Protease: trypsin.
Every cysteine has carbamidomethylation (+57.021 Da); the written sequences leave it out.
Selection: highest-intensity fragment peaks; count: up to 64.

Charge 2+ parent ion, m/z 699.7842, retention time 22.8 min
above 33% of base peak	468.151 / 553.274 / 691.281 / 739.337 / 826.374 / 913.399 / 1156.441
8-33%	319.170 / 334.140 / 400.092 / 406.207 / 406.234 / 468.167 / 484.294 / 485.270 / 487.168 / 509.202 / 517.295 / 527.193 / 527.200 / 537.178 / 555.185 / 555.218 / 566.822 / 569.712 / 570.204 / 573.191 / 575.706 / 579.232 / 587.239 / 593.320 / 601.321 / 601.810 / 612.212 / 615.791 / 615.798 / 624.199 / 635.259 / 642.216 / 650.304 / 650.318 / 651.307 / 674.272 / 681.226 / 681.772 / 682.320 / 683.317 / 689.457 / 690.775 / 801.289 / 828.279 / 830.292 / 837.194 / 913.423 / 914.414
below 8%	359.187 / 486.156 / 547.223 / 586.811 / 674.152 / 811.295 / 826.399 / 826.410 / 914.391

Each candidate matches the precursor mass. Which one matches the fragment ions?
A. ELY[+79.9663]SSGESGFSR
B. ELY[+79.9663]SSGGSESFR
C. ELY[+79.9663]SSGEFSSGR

C fits best.

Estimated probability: 0.99
Assigned peaks: 319.17 y3, 334.14 internal GEF, 406.21 y4, 468.15 b3-18, 486.16 b3, 553.27 y5, 555.19 b4-18, 569.71 y10-18^2, 570.20 y10-17^2, 573.19 b4, 635.26 y11^2, 642.22 b5-18, 682.32 y6, 690.78 p-18^2, 691.28 p-17^2, 739.34 y7, 826.37 y8, 828.28 b7-18, 913.40 y9, 1156.44 y10